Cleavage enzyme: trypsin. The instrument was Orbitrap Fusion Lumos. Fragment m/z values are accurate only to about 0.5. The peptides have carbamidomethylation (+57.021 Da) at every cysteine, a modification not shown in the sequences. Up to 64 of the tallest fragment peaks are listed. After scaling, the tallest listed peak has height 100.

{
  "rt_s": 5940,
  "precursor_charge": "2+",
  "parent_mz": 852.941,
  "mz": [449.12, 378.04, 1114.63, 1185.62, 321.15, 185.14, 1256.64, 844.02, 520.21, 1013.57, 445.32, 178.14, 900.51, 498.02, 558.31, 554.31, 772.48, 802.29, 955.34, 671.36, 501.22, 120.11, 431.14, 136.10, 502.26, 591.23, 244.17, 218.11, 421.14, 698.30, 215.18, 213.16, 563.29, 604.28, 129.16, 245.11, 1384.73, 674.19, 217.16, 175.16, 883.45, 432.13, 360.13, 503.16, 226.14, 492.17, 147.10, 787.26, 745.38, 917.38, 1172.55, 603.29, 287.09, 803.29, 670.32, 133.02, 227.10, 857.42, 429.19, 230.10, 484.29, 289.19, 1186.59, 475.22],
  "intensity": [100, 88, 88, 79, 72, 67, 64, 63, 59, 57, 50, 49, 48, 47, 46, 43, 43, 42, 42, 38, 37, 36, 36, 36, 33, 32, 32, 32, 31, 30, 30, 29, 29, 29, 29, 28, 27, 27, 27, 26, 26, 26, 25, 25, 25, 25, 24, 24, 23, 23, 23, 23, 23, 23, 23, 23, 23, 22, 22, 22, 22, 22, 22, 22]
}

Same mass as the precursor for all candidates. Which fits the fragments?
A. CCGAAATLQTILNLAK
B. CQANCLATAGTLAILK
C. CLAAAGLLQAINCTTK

It's A: CCGAAATLQTILNLAK. Matched b and y ion counts: 17 for A, 4 for B and 2 for C.

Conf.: confident, 99%
Peak identities: 147.10 -> y1+ | 218.11 -> y2+ | 445.32 -> y4+ | 558.31 -> y5+ | 671.36 -> y6+ | 772.48 -> y7+ | 900.51 -> y8+ | 1013.57 -> y9+ | 1114.63 -> y10+ | 1185.62 -> y11+ | 1256.64 -> y12+ | 1384.73 -> y14+ | 321.15 -> b2+ | 378.04 -> b3+ | 449.12 -> b4+ | 520.21 -> b5+ | 591.23 -> b6+ | 129.16 -> y1-H2O+ | 883.45 -> y8-NH3+ | 360.13 -> b3-H2O+ | 431.14 -> b4-H2O+ | 674.19 -> b7-H2O+ | 787.26 -> b8-H2O+ | 133.02 -> a1+ | 492.17 -> a5+ | 844.02 -> prec-H2O++ | 1186.59 -> y11+ isotope